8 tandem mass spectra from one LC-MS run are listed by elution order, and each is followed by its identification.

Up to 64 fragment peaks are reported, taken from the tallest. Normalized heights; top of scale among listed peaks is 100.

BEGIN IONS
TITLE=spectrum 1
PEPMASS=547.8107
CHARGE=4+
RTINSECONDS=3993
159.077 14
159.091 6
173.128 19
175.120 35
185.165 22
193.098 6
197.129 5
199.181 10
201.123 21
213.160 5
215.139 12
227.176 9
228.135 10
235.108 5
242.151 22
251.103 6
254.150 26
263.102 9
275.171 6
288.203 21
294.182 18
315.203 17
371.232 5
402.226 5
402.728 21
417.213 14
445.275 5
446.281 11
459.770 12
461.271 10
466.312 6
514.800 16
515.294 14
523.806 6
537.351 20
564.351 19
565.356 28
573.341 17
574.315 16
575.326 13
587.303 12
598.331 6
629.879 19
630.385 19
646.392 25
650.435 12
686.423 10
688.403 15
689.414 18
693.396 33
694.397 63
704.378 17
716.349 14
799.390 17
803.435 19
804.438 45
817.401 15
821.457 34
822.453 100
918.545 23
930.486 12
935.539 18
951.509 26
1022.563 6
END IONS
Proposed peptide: KLETDETLLVQSGKPVGVFK (0.99)
Assignments: y2 +FK at 294.182 | y3^2 +V at 197.129 | y5^2 +VG at 275.171 | y6 +P at 646.392 | y9 +SGK at 918.545 | y9^2 at 459.770 | y10^2 +Q at 523.806 | y11^2 +V at 573.341 | y12^2 +L at 629.879 | y13^2 +L at 686.423 | b3 +KLE at 371.232 | b5 +TD at 587.303 | b6 +E at 716.349 | b7 +T at 817.401 | b8 +L at 930.486 | y10-18^2 at 514.800 | y10-17^2 at 515.294 | b7-18 at 799.390 | int. PVG at 254.150 | y12^2 iso1 at 630.385

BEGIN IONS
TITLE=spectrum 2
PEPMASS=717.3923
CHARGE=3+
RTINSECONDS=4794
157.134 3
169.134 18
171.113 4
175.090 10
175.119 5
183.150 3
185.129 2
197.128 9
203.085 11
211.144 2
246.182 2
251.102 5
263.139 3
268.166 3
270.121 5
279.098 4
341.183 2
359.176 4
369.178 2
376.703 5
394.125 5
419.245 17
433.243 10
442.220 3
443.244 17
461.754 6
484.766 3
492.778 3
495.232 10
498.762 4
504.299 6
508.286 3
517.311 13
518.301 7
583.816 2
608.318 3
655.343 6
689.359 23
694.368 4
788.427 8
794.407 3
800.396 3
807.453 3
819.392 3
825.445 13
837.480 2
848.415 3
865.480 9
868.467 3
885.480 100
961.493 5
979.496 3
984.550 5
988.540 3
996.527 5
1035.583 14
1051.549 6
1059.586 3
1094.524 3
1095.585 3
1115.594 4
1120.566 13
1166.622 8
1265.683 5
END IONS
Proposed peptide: GLPVKDTGGPIMVPVGDATLGR (0.99)
Assignments: y1 +R at 175.119 | y5 at 517.311 | y7 +GD at 689.359 | y8 +V at 788.427 | y9 +P at 885.480 | y9^2 at 443.244 | y10 +V at 984.550 | y10^2 at 492.778 | y11 +M at 1115.594 | b2 +GL at 171.113 | b3 +P at 268.166 | b9 at 825.445 | b10^2 +P at 461.754 | b11 +I at 1035.583 | b11^2 at 518.301 | b12 +M at 1166.622 | b12^2 at 583.816 | b13 +V at 1265.683 | b21^2 at 988.540 | int. PV-28 at 169.134 | int. LP-28 at 183.150 | int. PV at 197.128 | int. LP at 211.144 | int. PVGD at 369.178

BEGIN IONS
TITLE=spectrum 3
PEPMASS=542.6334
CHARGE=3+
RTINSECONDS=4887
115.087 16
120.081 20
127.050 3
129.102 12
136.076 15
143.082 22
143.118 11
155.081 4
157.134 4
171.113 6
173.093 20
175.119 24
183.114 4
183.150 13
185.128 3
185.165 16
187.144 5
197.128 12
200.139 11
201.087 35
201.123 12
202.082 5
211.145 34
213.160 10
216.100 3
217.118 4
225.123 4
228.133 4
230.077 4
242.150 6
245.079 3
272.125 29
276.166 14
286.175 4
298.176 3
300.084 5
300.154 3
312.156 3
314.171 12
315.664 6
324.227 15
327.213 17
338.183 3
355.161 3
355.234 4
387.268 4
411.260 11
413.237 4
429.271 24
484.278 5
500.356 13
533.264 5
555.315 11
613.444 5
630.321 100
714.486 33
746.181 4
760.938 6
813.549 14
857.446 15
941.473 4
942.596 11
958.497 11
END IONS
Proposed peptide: AEIVAALTNLPQETR (0.99)
Assignments: y1 +R at 175.119 | y2 +T at 276.166 | y4 +QE at 533.264 | y5 +P at 630.321 | y5^2 at 315.664 | y7 +NL at 857.446 | y8 +T at 958.497 | b2 +AE at 201.087 | b3 +I at 314.171 | b4 +V at 413.237 | b5 +A at 484.278 | b6 +A at 555.315 | y8-17 at 941.473 | a2 at 173.093 | a3 at 286.175 | int. VAA at 242.150 | int. PQE at 355.161 | int. IVAA at 355.234
Apparently also in the isolation window: AAEVTILVLR (2+, m/z 542.84): b2 at 143.082 | b3 at 272.125 | y4 at 500.356 | y5 at 613.444 | y6 at 714.486 | y8 at 942.596

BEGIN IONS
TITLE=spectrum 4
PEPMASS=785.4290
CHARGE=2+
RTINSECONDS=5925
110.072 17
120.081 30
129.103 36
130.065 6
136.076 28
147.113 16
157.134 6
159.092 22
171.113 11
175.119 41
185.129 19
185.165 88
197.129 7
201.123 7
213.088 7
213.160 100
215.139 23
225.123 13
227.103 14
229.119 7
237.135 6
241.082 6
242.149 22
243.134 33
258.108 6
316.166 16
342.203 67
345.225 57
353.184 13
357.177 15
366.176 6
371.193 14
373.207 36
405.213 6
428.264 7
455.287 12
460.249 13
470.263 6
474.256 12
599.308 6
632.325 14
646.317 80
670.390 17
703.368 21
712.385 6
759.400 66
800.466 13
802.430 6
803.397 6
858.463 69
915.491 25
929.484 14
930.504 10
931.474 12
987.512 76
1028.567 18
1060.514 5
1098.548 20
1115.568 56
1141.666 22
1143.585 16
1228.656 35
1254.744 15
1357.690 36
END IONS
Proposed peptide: VLELQEVLGEDGIR (0.99)
Assignments: y1 +R at 175.119 | y3 +GI at 345.225 | y4 +D at 460.249 | y6 +GE at 646.317 | y7 +L at 759.400 | y8 +V at 858.463 | y9 +E at 987.512 | y10 +Q at 1115.568 | y11 +L at 1228.656 | y12 +E at 1357.690 | b2 +VL at 213.160 | b3 +E at 342.203 | b4 +L at 455.287 | b6 +QE at 712.385 | y10-17 at 1098.548 | a2 at 185.165 | int. LG at 171.113 | int. EV-28 at 201.123 | int. LE-28 at 215.139 | int. LE-18 at 225.123 | int. EV at 229.119 | int. LQ at 242.149 | int. LE at 243.134 | int. QE at 258.108 | int. ELQ-18 at 353.184 | int. QEV at 357.177 | int. ELQ at 371.193 | int. LQEV at 470.263
Apparently also in the isolation window: KWILIDAEGVVLGR (2+, m/z 784.96): b3 at 428.264 | y8 at 800.466 | y9 at 915.491 | y11 at 1141.666 | y12 at 1254.744

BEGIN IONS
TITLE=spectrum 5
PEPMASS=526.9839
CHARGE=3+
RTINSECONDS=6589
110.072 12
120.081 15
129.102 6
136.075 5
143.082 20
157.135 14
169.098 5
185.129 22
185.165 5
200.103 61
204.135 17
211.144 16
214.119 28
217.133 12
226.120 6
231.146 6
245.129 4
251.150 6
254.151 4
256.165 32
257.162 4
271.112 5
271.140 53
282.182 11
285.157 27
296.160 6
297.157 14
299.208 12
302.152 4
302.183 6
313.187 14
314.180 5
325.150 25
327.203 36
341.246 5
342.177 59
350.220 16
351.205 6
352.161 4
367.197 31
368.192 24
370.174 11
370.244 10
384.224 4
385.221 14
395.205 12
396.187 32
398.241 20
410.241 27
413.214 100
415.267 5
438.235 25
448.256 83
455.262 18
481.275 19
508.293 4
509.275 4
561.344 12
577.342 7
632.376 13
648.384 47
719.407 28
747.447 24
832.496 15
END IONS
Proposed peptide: VIHLNAVLSALPFGK (0.99)
Assignments: y2 +GK at 204.135 | y3 +F at 351.205 | y4 +P at 448.256 | y5 +L at 561.344 | y6 +A at 632.376 | y7 +S at 719.407 | y8 +L at 832.496 | b3 +VIH at 350.220 | b5 +LN at 577.342 | b6 +A at 648.384 | b7 +V at 747.447 | y1-18 at 129.102 | a2 at 185.165 | int. ALP at 282.182 | int. NAV at 285.157 | int. PFG at 302.152 | int. LNAV at 398.241 | imm. H at 110.072 | imm. F at 120.081

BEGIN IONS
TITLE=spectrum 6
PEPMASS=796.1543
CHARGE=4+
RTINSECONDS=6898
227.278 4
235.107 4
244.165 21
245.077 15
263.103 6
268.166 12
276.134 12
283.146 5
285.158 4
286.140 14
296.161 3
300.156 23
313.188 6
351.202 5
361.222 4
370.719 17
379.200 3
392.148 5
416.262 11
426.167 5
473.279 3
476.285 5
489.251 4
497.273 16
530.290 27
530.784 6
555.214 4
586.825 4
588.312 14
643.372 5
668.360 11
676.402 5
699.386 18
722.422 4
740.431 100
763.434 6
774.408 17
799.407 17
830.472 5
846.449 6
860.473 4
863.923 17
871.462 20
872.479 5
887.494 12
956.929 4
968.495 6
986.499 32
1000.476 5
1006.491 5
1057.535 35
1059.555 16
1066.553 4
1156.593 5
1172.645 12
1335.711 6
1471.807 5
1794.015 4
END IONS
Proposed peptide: GIEPGLLEQAHGGVIYFDEVADMPLGTQPK (0.90)
Assignments: y2 +PK at 244.165 | y4 +TQ at 473.279 | y5 +G at 530.290 | y6 +L at 643.372 | y7 +P at 740.431 | y7^2 at 370.719 | y8 +M at 871.462 | y9 +D at 986.499 | y10 +A at 1057.535 | y11 +V at 1156.593 | b3 +GIE at 300.156 | b15 at 1471.807 | y6-18^2 at 313.188 | y7-18 at 722.422 | y9-18 at 968.495 | b4-18 at 379.200 | int. FD-28 at 235.107 | int. DE at 245.077 | int. FD at 263.103 | int. PGL at 268.166 | int. VAD at 286.140 | int. FDE at 392.148 | int. YFD at 426.167 | int. PLGTQ at 497.273

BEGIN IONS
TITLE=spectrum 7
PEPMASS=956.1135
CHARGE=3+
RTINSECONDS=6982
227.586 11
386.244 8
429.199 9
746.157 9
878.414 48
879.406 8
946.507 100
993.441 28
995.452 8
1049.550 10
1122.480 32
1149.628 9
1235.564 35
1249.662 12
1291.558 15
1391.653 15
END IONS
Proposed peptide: LGEELGMNFENGLAGVLEDPTETSTDK (0.90)
Assignments: y8 at 878.414 | y9 +D at 993.441 | y10 +E at 1122.480 | y11 +L at 1235.564 | y13 +GV at 1391.653 | b4 at 429.199 | b12 at 1291.558

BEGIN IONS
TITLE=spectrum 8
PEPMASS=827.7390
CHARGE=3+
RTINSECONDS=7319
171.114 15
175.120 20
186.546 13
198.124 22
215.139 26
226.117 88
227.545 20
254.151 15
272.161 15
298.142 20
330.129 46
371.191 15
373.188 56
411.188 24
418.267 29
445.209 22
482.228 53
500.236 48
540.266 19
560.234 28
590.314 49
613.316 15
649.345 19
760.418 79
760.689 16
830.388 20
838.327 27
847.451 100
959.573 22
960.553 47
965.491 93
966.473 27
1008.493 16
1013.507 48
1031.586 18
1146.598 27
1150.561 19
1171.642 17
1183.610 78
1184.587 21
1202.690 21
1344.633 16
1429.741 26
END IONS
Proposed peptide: EEAVAIPAEFDYDALSGLSNELK (0.90)
Assignments: y5 at 590.314 | y7 +GL at 760.418 | y8 +S at 847.451 | y11 +DAL at 1146.598 | b3 +EEA at 330.129 | b5 +VA at 500.236 | b6 +I at 613.316 | b4-18 at 411.188 | b5-18 at 482.228 | int. ALS-18 at 254.151 | int. ALS at 272.161 | int. PAE at 298.142 | int. EAVA at 371.191 | int. PAEF at 445.209 | int. PAEFD at 560.234
Apparently also in the isolation window: AIHQQAPDFAAQATASEILVTGIK (3+, m/z 827.44): y4 at 418.267 | b6 at 649.345 | y9 at 959.573 | b9 at 1008.493 | b11 at 1150.561 | y12 at 1202.690

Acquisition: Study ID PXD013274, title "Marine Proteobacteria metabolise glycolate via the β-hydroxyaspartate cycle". The sample was obtained from Paracoccus denitrificans PD1222. The study asks how marine Proteobacteria assimilate glyoxylate derived from glycolate, and proposes the β-hydroxyaspartate cycle. The proteome of Paracoccus denitrificans grown on glycolate was compared with growth on succinate, with four replicate cultures per carbon source. Recorded for this sample: strain: PD1222; material: cells; time: mid-exponential phase; extract: SDS lysate, tryptic peptides (SP3). The enzyme used for digestion was trypsin. Acquisition was done on Q Exactive.